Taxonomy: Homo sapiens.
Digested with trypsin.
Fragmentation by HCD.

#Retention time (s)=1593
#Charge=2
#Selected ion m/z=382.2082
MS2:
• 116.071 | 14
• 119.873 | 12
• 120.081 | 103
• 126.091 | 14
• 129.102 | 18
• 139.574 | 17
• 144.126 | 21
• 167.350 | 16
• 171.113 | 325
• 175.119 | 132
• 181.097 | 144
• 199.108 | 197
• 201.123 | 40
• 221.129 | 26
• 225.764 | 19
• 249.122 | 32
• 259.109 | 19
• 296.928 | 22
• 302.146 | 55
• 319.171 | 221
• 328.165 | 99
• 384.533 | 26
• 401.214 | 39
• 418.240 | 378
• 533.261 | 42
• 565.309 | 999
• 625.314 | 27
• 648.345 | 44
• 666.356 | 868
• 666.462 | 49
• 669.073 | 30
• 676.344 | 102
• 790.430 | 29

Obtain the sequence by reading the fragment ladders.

Since the precursor at m/z 382.2082 has charge 2+, its neutral mass is 762.402 Da.

Series: y; read from: C-terminus; start: water plus a proton (19.018):
y1 175.119: +156.101 = R
y3 319.171: +144.052 = a gap, perhaps G + S
y4 418.240: +99.069 = V
y5 565.309: +147.069 = F
y6 666.356: +101.047 = T
Subtracting the last y ion from MH+: 97.05 = P

So far the sequence reads PTFV[144.052]R, with masses in place of the unread parts.

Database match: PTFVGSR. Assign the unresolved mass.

144.052 = GS (calculated 144.053)
The peptide's calculated mass is 762.402 Da.

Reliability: secure
Matched peaks:
y(1): 175.119
y(3): 319.171
y(4): 418.240
y(5): 565.309
y(6): 666.356
b(2): 199.108
y(3)-NH3: 302.146
y(4)-NH3: 401.214
y(6)-H2O: 648.345
b(2)-H2O: 181.097
b(3)-H2O: 328.165
a(2): 171.113
internal TF-CO: 221.129
internal TF: 249.122
imm F: 120.081